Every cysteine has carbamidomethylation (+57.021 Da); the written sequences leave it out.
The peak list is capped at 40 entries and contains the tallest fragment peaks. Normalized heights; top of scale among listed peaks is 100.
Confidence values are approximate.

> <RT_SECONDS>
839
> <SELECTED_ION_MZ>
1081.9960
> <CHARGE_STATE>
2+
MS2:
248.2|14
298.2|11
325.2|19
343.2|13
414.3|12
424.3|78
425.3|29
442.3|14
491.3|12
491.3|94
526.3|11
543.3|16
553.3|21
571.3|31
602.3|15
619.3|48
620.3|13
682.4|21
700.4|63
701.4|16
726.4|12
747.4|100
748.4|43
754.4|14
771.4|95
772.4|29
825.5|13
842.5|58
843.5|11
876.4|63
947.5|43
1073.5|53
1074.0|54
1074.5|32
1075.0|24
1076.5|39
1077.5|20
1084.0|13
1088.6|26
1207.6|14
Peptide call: GAITVEEAANMEAEQQNETK 0.99
Chemical formula: C87H143N25O37S
Mass error: -1.1 ppm
Explained intensity: 81%
Bonds covered: 14 of 19
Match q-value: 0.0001
Protein's organism: Saccharomyces cerevisiae
Order not fixed by the main ion series: G1-T4, N17-E18, T19-K20
Peak identities:
747.4  y6
771.4  b8
491.3  y4
424.3  b5-H2O
876.4  y7
700.4  b7
842.5  b9
619.3  y5
947.5  y8
748.4  y6 M+1
1076.5  y9
571.3  b6
772.4  b8 M+1
425.3  b5-H2O M+1
553.3  b6-H2O
682.4  b7-H2O
1077.5  y9 M+1
325.2  b4-H2O
543.3  a6
701.4  b7 M+1
602.3  y5-NH3
248.2  y2
754.4  b8-NH3
442.3  b5
1207.6  y10
343.2  b4
825.5  b9-NH3
620.3  y5 M+1
414.3  a5
843.5  b9 M+1

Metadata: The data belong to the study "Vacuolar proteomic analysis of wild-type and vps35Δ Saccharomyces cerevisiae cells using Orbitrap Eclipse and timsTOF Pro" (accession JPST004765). The sample under study is from Saccharomyces cerevisiae. The sample: strain: BY4741; material: isolated vacuoles; genotype: vps35 deletion; time: stationary phase. Protease for the digest: trypsin. Fragment tolerance: 0.5 m/z.